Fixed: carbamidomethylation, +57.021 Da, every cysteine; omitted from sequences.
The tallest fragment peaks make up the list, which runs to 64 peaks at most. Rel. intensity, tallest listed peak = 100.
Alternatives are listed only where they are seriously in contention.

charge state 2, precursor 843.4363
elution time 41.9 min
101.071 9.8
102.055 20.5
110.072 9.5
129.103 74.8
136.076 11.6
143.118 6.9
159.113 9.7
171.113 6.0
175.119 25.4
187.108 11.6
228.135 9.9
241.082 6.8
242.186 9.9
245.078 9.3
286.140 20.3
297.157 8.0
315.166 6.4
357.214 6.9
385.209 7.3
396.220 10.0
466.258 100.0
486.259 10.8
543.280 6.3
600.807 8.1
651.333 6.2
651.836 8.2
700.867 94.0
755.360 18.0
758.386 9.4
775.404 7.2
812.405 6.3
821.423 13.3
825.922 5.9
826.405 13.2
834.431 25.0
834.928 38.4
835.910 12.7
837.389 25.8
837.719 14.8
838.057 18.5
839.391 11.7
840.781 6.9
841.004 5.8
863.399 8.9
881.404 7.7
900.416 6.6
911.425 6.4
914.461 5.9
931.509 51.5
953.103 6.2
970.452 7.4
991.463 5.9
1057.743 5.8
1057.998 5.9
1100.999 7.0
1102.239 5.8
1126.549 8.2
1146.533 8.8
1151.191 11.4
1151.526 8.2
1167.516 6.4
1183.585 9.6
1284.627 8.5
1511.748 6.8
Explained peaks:
mz,ion
175.12,y1 +R
931.51,y9
466.26,y9 2+
600.81,y12 2+ +GPD
651.33,y13 2+ +T
700.87,y14 2+ +V
758.39,y15 2+ +D
171.11,b2 +AV
286.14,b3 +D
385.21,b4 +V
486.26,b5 +T
543.28,b6 +G
755.36,b8 +PD
970.45,b11 +GAS
1511.75,b16
1183.59,y12-NH3
1284.63,y13-NH3
143.12,a2
357.21,a4
834.43,precursor-H2O 2+
834.93,precursor-NH3 2+
159.11,int. SV-CO
187.11,int. SV
228.14,int. VQ
297.16,int. SVQ-H2O
315.17,int. SVQ
101.07,immonium Q
651.84,y13 2+ 13C
Hits:
  AVDVTGPDGASVQGTRR (high)
PTMs: none
Molecular formula: C68H116N24O26
Calculated monoisotopic mass: 1684.8493 Da
Mass error: +5.2 ppm
Residues whose order the peaks leave open: A1-V2, P7-D8, G9-S11, V12-R16

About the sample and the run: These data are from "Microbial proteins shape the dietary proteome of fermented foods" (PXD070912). Experimental condition: material: tempeh; extract: SDS lysate, S-Trap tryptic peptides. Proteolytic enzyme: trypsin. These are HCD spectra acquired on Orbitrap Exploris 480.